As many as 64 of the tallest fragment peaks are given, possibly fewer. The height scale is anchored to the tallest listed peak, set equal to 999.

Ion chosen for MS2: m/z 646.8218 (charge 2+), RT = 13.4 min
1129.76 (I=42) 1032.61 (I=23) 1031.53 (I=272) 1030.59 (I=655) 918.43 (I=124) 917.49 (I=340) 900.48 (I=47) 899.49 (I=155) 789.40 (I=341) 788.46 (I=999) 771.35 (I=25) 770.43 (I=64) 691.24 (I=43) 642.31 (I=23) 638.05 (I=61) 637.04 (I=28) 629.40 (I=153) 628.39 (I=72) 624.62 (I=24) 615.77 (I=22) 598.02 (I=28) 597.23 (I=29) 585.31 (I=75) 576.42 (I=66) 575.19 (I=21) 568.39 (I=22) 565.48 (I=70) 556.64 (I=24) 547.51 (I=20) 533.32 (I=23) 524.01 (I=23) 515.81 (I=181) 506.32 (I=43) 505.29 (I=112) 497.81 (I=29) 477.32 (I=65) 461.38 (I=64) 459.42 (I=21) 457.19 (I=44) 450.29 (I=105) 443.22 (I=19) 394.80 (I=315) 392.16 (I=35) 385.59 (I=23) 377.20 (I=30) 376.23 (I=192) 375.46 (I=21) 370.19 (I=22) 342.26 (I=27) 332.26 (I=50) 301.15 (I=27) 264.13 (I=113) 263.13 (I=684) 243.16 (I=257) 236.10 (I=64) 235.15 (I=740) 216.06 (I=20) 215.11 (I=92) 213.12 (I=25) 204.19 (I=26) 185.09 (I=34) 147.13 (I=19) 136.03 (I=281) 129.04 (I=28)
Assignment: YVIEPN[+0.9840]DEKGK
Confidence in the match: 98%
Formula: C57H89N13O21 | Calculated mass: 1291.6296 Da | Precursor mass error: -0.4 ppm | Matched intensity: 74% | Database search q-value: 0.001 | From protein: Extracellular solute-binding protein family 1 (Ccel_2112, B8I424) | Residues: 299-309 | Taxon: Ruminiclostridium cellulolyticum | Precursor neutral mass: 1291.629 Da
Labelled peaks:
1129.76 (I=42) [?] 1032.61 (I=23) [?] 1031.53 (I=272) [y9 M+1] 1030.59 (I=655) [y9] 918.43 (I=124) [y8 M+1] 917.49 (I=340) [y8] 900.48 (I=47) [?] 899.49 (I=155) [y8-H2O] 789.40 (I=341) [y7 M+1] 788.46 (I=999) [y7] 771.35 (I=25) [?] 770.43 (I=64) [y7-H2O] 691.24 (I=43) [?] 642.31 (I=23) [?] 638.05 (I=61) [precursor-H2O++] 637.04 (I=28) [?] 629.40 (I=153) [?] 628.39 (I=72) [?] 624.62 (I=24) [?] 615.77 (I=22) [?] 598.02 (I=28) [?] 597.23 (I=29) [?] 585.31 (I=75) [?] 576.42 (I=66) [y5] 575.19 (I=21) [?] 568.39 (I=22) [?] 565.48 (I=70) [?] 556.64 (I=24) [?] 547.51 (I=20) [?] 533.32 (I=23) [?] 524.01 (I=23) [?] 515.81 (I=181) [y9++] 506.32 (I=43) [b4 M+1] 505.29 (I=112) [b4] 497.81 (I=29) [?] 477.32 (I=65) [a4] 461.38 (I=64) [y4] 459.42 (I=21) [y8++] 457.19 (I=44) [?] 450.29 (I=105) [y8-H2O++] 443.22 (I=19) [?] 394.80 (I=315) [y7++] 392.16 (I=35) [?] 385.59 (I=23) [?] 377.20 (I=30) [b3 M+1] 376.23 (I=192) [b3] 375.46 (I=21) [?] 370.19 (I=22) [?] 342.26 (I=27) [?] 332.26 (I=50) [y3] 301.15 (I=27) [?] 264.13 (I=113) [?] 263.13 (I=684) [b2] 243.16 (I=257) [?] 236.10 (I=64) [?] 235.15 (I=740) [a2] 216.06 (I=20) [?] 215.11 (I=92) [?] 213.12 (I=25) [?] 204.19 (I=26) [y2] 185.09 (I=34) [?] 147.13 (I=19) [y1] 136.03 (I=281) [?] 129.04 (I=28) [?]

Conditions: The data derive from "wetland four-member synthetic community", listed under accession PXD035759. The sample: organism: Ruminiclostridium cellulolyticum + Desulfovibrio vulgaris + Methanospirillum hungatei + Methanosaeta concilii; strain: H10 + Hildenborough + JF-1 + GP6; material: cells (quad-culture cell pellet); medium: modified VM medium with 10 g/L cellulose. Digestion was done with trypsin. The mass spectrometer used was LTQ Orbitrap Elite, with HCD as the fragmentation method. Fragment tolerance: 0.5 m/z.